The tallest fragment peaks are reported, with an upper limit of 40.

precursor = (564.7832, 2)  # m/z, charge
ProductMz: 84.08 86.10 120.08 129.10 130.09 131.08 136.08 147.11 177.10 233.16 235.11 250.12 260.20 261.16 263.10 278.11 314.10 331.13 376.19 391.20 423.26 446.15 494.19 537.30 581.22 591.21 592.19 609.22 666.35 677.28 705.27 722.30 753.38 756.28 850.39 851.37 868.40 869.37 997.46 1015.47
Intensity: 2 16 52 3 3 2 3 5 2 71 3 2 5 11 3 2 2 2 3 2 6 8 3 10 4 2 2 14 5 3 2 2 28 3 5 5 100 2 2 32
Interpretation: LFDSENYLK (0.99)
Molecular formula: C52H77N11O17
Calculated mass: 1127.5499 Da
Bonds covered: 8 of 8
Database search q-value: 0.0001
Observed mass: 1127.552 Da
Peak annotations: 84.08 [imm(K-17)], 86.10 [imm(L/I)], 120.08 [imm(F)], 129.10 [y1-18], 130.09 [y1-17], 136.08 [imm(Y)], 147.11 [y1], 233.16 [a2], 235.11 [internal-FD-28], 250.12 [internal-NY-28], 260.20 [y2], 261.16 [b2], 263.10 [internal-FD], 278.11 [internal-NY], 331.13 [internal-SEN], 376.19 [b3], 391.20 [internal-NYL], 423.26 [y3], 446.15 [internal-DSEN], 494.19 [internal-SENY], 537.30 [y4], 666.35 [y5], 753.38 [y6], 850.39 [y7-18], 868.40 [y7], 869.37 [b7], 997.46 [y8-18], 1015.47 [y8]

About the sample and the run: Sample from Lathyrus oleraceus. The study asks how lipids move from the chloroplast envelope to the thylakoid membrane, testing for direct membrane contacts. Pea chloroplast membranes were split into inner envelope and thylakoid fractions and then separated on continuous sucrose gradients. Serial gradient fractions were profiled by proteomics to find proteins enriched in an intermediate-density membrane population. Sample conditions: material: chloroplast membrane fraction; extract: sucrose gradient membrane fraction, in-gel tryptic digest. The proteins underwent trypsin digestion. Recorded on Orbitrap Eclipse.